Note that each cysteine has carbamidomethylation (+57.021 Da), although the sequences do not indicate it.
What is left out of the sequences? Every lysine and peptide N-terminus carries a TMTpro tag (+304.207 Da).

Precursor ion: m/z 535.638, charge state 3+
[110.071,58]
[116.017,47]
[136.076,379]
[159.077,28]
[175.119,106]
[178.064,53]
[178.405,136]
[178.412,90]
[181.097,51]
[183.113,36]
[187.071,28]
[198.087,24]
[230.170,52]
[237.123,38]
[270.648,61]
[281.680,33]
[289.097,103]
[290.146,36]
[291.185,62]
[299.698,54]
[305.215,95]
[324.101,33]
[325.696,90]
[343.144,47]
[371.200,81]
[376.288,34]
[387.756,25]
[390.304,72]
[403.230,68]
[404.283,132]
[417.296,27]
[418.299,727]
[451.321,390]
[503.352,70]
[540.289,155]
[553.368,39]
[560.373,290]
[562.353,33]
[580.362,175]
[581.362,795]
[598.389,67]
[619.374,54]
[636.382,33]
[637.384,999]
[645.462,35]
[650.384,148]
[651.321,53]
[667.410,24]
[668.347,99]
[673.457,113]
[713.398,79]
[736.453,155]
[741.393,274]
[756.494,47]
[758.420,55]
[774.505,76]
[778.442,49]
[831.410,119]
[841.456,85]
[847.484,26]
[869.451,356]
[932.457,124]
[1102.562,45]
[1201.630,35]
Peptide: VVGITYQHIDR
Chance of being right: 90%
Competing matches: nothing close
Elemental formula: C66[13C]7H118N18[15N]2O20
Calculated monoisotopic mass: 1603.9007 Da
Source protein: Eukaryotic translation initiation factor 3 subunit K (EIF3K, Q9UBQ5)
Position in protein: 145-155
Precursor neutral mass: 1603.892 Da
Termini: one end was not made by the enzyme
Order not fixed by the main ion series: none
Matched peaks: [(110.071, "immonium H"), (136.076, "immonium Y"), (175.119, "y1"), (270.648, "y4(2+)"), (290.146, "y2"), (305.215, "cleaved tag"), (376.288, "a1"), (403.230, "y3"), (404.283, "b1"), (503.352, "b2"), (540.289, "y4"), (560.373, "b3"), (645.462, "a4"), (651.321, "y5-NH3"), (668.347, "y5"), (673.457, "b4"), (756.494, "b5-H2O"), (774.505, "b5"), (831.410, "y6"), (932.457, "y7"), (1102.562, "y9"), (1201.630, "y10")]

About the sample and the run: Material from Homo sapiens was analysed. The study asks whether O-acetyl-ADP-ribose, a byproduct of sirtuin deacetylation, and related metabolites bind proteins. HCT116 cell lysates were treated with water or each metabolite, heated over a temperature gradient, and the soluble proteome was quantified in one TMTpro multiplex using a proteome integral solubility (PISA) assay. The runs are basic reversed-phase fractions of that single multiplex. Recorded for this sample: strain: HCT116; material: cell lysate; extract: soluble fraction after 48-58 °C heat gradient; multiplexed treatments: water control, O-acetyl-ADP-ribose, ADP-ribose, nicotinamide, NAD, AMP (1 mM each). Enzyme used for proteolysis: trypsin. Spectra were recorded on Orbitrap Fusion Lumos using HCD fragmentation.